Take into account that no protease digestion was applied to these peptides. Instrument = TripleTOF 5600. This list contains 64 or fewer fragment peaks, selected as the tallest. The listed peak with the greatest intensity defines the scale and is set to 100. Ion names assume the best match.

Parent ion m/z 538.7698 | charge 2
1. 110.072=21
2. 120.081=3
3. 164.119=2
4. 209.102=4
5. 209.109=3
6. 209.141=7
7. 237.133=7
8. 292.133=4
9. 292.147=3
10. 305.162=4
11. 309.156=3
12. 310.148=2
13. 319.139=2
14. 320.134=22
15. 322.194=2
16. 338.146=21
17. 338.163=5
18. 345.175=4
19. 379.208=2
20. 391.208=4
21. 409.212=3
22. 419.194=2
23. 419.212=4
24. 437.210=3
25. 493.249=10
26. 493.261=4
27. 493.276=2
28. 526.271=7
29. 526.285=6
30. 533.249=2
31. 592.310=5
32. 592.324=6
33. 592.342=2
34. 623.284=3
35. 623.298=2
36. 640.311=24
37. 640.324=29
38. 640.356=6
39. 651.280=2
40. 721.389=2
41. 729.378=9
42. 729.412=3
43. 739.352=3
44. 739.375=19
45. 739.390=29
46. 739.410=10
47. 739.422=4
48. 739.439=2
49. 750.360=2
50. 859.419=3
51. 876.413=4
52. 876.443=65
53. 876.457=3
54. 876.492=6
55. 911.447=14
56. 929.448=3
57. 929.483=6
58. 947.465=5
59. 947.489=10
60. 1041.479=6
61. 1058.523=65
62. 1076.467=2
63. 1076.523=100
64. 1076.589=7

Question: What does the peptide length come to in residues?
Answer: It contains 9 residues.

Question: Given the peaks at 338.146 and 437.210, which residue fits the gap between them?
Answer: Spacing 99.064 -> valine (V), residue mass 99.068.

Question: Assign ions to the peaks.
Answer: 1076.52 = precursor | 876.44 = y7 | 739.39 = y6 | 640.32 = y5 | 320.13 = b3-H2O | 338.15 = b3 | 110.07 = imm. H | 911.45 = b8 | 947.49 = y8 | 526.27 = y4 | 419.21 = b4-H2O | 305.16 = y2-NH3 | 120.08 = imm. F | 859.42 = y7-NH3 | 437.21 = b4 | 623.30 = y5-NH3 | 319.14 = internal-NGF | 533.25 = b5-H2O | 310.15 = a3

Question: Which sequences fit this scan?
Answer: EAHVNGFRF
Estimated probability: 99%
Lower-ranked matches: none close

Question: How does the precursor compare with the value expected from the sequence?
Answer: Theory gives m/z 538.7672; the error is then +4.8 ppm.